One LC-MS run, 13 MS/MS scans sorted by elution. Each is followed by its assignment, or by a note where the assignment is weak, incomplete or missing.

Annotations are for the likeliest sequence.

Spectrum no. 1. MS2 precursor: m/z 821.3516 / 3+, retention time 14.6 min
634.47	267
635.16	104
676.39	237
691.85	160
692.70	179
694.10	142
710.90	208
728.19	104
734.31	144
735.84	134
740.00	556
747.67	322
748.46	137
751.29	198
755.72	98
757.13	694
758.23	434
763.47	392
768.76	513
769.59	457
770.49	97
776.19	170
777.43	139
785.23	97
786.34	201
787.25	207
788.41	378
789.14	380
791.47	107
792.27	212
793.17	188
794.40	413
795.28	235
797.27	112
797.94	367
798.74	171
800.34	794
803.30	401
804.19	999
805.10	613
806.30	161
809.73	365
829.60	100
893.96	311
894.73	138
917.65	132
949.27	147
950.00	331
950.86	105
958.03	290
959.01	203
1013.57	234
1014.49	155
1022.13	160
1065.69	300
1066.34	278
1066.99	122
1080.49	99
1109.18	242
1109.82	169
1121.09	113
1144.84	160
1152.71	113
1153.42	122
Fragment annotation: y10++ at 634.47, y11++ at 691.85, y13++ at 829.60, y14++ at 893.96, y15++ at 958.03, y16++ at 1022.13, y17++ at 1065.69, y18++ at 1109.18, y19++ at 1152.71, y19+++ at 768.76, y20+++ at 797.94, b7 at 676.39, b20+++ at 763.47, y18+++ or b13++ at 740.00, b10 or b19++ at 1080.49
Peptide: ASSSSQQEFQDHM(+15.99)SEAQHQQR
Probability correct: 99%
Mods: oxidation on M13
Residues whose order the peaks leave open: F9-Q10, H12-Q20

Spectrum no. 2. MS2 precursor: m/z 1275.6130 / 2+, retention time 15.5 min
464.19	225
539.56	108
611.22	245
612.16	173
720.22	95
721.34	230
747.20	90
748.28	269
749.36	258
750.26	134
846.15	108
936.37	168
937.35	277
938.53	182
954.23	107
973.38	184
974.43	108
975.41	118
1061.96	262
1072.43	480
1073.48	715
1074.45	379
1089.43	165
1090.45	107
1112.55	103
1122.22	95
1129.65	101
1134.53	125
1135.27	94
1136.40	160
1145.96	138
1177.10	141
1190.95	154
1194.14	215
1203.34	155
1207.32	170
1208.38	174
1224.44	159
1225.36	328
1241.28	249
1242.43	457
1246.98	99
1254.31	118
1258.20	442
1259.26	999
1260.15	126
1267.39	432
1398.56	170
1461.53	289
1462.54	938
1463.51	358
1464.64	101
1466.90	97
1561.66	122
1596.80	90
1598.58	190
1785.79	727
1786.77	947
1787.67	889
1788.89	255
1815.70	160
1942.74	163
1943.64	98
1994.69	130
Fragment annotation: y4 at 464.19, y6 at 721.34, y8 at 936.37, y10 at 1135.27, y13 at 1461.53, y16 at 1785.79, b10 at 1089.43, b6-NH3 at 611.22, b7-H2O at 747.20, b7-NH3 at 748.28, b9-NH3 at 973.38, b10-NH3 at 1072.43, b13-NH3 at 1398.56, b15-H2O at 1596.80, precursor-NH3++ at 1267.39, b9-NH3 isotope at 974.43, b10 isotope at 1090.45, y16 isotope at 1786.77
Peptide: QAQTQAHPQVPTQAQSQEQTSEK
Probability correct: 90%
Mods: none
Residues whose order the peaks leave open: Q1-H7, P8-V10, P11-Q13, A14-Q15, S16-Q17, E18-Q19, T20-K23

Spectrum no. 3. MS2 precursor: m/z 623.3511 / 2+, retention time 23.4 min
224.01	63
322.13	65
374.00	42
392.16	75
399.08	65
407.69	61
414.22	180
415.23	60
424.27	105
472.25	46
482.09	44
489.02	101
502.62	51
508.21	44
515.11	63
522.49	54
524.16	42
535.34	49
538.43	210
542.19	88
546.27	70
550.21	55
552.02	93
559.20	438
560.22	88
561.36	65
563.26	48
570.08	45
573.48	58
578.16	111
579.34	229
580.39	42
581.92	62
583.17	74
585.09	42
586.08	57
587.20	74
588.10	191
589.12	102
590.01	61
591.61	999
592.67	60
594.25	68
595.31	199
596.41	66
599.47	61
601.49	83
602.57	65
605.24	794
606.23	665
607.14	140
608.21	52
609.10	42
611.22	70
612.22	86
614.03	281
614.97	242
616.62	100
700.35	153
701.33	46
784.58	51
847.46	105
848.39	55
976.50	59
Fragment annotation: y4 at 414.22, y5 at 542.19, y7 at 700.35, y8 at 847.46, y8++ at 424.27, y9 at 976.50, y9++ at 489.02, y10++ at 538.43, y11++ at 595.31, b4 at 399.08, b5 at 546.27, y6-NH3 at 612.22, y4 isotope at 415.23, y7 isotope at 701.33, y8 isotope at 848.39
Peptide: GIVEFASKPAAR
Probability correct: 90%
Mods: none
Residues whose order the peaks leave open: A6-S7, P9-R12

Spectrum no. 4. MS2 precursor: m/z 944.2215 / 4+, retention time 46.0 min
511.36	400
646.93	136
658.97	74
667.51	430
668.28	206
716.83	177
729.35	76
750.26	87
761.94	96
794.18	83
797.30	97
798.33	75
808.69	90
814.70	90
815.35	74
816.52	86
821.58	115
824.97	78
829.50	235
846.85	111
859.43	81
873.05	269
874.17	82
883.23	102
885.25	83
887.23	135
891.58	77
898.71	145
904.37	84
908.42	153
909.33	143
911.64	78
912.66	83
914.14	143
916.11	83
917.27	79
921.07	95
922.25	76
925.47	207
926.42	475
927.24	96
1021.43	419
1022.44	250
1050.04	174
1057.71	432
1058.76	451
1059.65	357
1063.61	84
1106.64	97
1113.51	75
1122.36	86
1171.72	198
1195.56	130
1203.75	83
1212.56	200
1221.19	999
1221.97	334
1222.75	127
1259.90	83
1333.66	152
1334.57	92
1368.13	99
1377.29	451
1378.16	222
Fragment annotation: y8 at 1021.43, y8++ at 511.36, y11++ at 667.51, y12++ at 716.83, y14++ at 829.50, b12++ at 646.93, b19++ at 1058.76, b21++ at 1171.72, b22++ at 1221.19, b25++ at 1377.29, b19-H2O++ at 1050.04, b25-H2O++ at 1368.13, y11 or y23++ at 1333.66, y8 isotope at 1022.44
Peptide: QAQTQTSPEHLAPQQDQVEPQVPSQPPWQLQPR
Probability correct: 60%

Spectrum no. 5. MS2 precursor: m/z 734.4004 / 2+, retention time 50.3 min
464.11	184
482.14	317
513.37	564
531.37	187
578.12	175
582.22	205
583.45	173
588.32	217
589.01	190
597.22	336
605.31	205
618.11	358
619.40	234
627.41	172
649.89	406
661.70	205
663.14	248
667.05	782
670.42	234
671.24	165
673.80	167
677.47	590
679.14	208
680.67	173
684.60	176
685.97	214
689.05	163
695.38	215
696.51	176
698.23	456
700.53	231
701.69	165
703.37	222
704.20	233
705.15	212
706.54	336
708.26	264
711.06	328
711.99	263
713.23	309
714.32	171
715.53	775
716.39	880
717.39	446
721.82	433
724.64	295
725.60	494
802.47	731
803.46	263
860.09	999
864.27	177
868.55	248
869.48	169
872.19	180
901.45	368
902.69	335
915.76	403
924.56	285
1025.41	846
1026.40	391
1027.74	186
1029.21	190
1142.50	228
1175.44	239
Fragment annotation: y5 at 531.37, y6 at 618.11, y9 at 901.45, y11 at 1142.50, y13++ at 677.47, precursor-H2O++ at 725.60
Peptide: NPNLQGLLSAEGVR
Probability correct: 60%

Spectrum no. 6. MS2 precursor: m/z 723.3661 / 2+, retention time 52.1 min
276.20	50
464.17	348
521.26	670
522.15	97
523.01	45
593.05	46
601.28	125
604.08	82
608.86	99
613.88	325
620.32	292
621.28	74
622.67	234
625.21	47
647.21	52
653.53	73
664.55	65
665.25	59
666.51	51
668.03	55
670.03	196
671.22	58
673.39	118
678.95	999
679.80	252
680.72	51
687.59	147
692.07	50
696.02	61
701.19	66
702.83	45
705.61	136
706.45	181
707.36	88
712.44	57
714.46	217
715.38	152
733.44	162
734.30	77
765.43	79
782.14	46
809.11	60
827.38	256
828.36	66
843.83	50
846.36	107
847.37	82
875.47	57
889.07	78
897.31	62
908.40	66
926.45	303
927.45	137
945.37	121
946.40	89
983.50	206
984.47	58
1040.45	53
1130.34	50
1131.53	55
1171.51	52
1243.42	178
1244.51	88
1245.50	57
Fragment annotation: no ion series assigned
Peptide: no reliable match

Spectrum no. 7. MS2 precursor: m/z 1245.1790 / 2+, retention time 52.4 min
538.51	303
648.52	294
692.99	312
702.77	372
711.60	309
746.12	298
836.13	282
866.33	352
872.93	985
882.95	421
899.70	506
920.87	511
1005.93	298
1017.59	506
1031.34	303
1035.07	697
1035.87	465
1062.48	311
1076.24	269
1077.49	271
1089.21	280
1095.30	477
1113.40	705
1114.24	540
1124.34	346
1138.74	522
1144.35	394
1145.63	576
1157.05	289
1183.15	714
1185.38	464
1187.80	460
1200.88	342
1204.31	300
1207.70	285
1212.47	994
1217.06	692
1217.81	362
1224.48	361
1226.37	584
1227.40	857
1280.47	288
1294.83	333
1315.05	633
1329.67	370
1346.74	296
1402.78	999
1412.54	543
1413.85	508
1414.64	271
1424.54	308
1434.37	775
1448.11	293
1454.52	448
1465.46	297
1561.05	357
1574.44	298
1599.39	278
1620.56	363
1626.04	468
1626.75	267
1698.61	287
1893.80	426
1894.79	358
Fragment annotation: y11 at 1113.40, y12 at 1212.47, y14 at 1412.54, y16 at 1626.75, y19 at 1893.80, b12 at 1077.49, b9-H2O at 746.12, y11 isotope at 1114.24, y19 isotope at 1894.79
Peptide: APVSAGLPAVTITVVTPEPASSAPEK
Probability correct: 90%
Mods: none
Residues whose order the peaks leave open: A1-L7, P8-V10, T11-I12, T13-V14, T16-K26

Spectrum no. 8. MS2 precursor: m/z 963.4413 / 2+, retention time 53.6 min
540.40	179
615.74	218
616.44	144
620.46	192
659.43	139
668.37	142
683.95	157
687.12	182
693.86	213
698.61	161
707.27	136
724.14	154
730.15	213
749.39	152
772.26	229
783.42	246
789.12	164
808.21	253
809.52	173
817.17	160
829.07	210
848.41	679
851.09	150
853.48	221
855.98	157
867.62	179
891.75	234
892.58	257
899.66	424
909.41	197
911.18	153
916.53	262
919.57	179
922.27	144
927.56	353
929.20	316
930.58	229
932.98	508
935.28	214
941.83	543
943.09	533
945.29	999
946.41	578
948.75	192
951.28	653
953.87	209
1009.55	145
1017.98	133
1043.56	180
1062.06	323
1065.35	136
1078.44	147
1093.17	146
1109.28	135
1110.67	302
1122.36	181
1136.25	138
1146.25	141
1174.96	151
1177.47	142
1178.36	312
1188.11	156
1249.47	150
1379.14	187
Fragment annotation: no ion series assigned
Peptide: not identified

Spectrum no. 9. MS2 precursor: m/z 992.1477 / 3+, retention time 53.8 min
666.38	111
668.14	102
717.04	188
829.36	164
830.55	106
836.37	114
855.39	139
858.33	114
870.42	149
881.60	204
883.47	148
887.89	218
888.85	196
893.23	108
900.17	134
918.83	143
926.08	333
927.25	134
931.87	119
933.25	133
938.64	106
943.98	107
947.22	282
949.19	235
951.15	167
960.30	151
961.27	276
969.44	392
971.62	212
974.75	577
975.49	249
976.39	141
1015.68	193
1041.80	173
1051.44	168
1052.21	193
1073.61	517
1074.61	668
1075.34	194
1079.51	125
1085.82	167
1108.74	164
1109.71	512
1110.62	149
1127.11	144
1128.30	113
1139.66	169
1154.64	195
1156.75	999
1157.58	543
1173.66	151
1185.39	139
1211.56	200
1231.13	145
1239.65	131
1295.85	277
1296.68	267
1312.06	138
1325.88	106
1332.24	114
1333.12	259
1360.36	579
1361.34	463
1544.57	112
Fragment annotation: y8 at 949.19, y16++ at 951.15, y18++ at 1073.61, y19++ at 1108.74, y20++ at 1173.66, y22++ at 1295.85, b9 at 926.08, b15++ at 836.37, b16++ at 900.17, b8 or y14-H2O++ at 829.36, b9 isotope at 927.25
Peptide: VTLADEEAPM(+15.99)EPENEKILDILGETC(+71.04)K
Probability correct: 90%
Mods: oxidation on M10 and propionamide on C25
Residues whose order the peaks leave open: V1-A4, D5-E6, E11-E15, D19-K26

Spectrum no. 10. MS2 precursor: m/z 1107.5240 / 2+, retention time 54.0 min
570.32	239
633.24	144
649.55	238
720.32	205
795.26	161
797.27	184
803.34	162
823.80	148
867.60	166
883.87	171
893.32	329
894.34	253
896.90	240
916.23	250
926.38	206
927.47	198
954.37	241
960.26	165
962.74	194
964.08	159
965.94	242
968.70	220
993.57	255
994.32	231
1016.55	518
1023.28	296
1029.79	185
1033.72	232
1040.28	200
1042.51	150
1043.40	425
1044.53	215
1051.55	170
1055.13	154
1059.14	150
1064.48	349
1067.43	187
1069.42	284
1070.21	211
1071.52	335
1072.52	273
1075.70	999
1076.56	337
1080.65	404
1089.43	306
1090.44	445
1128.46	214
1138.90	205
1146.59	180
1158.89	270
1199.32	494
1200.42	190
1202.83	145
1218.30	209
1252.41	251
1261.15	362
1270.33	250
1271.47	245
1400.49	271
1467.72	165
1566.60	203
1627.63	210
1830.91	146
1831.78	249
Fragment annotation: y7 at 649.55, y8 at 720.32, y9 at 867.60, y10 at 954.37, y12 at 1199.32, y13 at 1270.33, y19 at 1830.91, b13 at 1146.59, b7-H2O at 570.32, b11-H2O at 926.38, b13-H2O at 1128.46, y12 isotope at 1200.42, y13 isotope at 1271.47
Peptide: IGGGVGFGGLEAMNSM(+15.99)AGFGGVGR
Probability correct: 90%
Mods: oxidation on M16
Residues whose order the peaks leave open: I1-V5, G6-E11, G18-R24

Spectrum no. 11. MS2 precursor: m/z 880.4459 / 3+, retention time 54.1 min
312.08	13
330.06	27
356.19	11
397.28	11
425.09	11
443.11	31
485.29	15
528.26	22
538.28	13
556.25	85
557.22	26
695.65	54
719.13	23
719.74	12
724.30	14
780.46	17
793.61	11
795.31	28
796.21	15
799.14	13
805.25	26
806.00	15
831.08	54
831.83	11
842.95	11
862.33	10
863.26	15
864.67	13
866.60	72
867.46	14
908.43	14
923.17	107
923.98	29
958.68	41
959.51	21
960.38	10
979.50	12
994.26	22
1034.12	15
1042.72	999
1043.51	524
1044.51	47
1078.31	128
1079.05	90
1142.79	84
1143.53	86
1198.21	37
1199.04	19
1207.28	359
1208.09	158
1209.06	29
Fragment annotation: y14++ at 831.08, y15++ at 866.60, y16++ at 923.17, y17++ at 958.68, y18++ at 994.26, y19++ at 1042.72, y19+++ at 695.65, y20++ at 1078.31, y20+++ at 719.13, y21++ at 1142.79, y22++ at 1207.28, y22+++ at 805.25, b5 at 556.25, b8 at 795.31, a5 at 528.26, b5 isotope at 557.22, b8 isotope at 796.21
Peptide: IIEEAPAAIATPAVFEHMEQC(+71.04)AVK
Probability correct: 90%
Mods: propionamide on C21
Residues whose order the peaks leave open: T11-K24

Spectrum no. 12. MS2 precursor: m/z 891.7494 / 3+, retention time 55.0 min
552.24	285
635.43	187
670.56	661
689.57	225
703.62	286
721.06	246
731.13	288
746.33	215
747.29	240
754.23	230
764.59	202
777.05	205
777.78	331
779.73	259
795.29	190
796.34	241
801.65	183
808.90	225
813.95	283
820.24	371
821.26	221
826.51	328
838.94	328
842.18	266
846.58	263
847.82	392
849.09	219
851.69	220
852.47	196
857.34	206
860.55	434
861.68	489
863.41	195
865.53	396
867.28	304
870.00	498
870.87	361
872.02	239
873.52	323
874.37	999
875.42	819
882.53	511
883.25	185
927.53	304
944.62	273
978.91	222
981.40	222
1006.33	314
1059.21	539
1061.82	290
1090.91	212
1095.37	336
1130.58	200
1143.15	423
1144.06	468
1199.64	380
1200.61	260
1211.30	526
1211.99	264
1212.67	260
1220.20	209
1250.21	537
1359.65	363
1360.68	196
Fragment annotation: y4 at 552.24, y6 at 795.29, y7 at 882.53, y8 at 981.40, y9 at 1095.37, y11++ at 635.43, y14++ at 777.78, y16++ at 927.53, y21++ at 1220.20, b6 at 721.06, b7 at 820.24, b8 at 1006.33, b13++ at 746.33, b19++ at 1061.82, b20++ at 1143.15, b21++ at 1199.64, b22++ at 1250.21, b7 isotope at 821.26
Peptide: SM(+15.99)PTNC(+71.04)VWLDGLSSNVSDQYLTR
Probability correct: 99%
Mods: oxidation on M2 and propionamide on C6
Residues whose order the peaks leave open: S1-M2, P3-C6, D10-L12, D18-Q19

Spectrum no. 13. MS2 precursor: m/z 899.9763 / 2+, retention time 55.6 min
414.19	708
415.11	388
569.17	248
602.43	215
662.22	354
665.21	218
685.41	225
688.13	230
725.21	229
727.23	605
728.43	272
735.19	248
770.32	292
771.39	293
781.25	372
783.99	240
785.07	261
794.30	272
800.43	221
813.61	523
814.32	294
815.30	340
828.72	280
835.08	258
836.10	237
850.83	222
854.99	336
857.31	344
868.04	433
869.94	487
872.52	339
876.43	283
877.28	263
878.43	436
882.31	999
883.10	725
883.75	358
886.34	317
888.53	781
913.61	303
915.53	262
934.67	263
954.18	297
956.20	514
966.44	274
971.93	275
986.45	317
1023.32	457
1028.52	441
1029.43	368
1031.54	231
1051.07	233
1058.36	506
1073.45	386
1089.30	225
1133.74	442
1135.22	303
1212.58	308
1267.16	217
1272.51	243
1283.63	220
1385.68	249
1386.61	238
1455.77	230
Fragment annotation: y4 at 414.19, y7 at 727.23, y8 at 814.32, y9 at 913.61, y10 at 1028.52, y12 at 1212.58, b8 at 771.39, b9 at 886.34, b13 at 1272.51, b14 at 1385.68, b6-H2O at 569.17, y10 isotope at 1029.43, b14 isotope at 1386.61
Peptide: SEGALELADVSAELPGLK
Probability correct: 80%

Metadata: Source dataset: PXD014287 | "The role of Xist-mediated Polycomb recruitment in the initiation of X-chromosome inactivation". The analysed material came from Mus musculus. The study asks how Xist RNA repeat regions recruit Polycomb complexes during the start of X-chromosome loss of activity, using Xist-inducible mutants in male mouse embryonic stem cells. ChIRP-MS captured the proteins bound to full-length Xist and to Xist lacking the B and C repeats after doxycycline induction at day 3 of differentiation, with uninduced full-length cells as the negative control. Only one run, the ΔB+C induced sample, is deposited here. Sample details: strain: male embryonic stem cells, Xist-TetOP; material: differentiating embryonic stem cells; treatment: doxycycline (Xist induction); dose: 1.5 µg/ml; time: day 3 of differentiation; medium: LIF withdrawal differentiation medium (DMEM, 10% FBS); extract: Xist ChIRP pull-down, SDS-PAGE separated. Digested with trypsin. The mass spectrometer was LTQ Orbitrap Velos. Fragment m/z values are accurate only to about 0.5.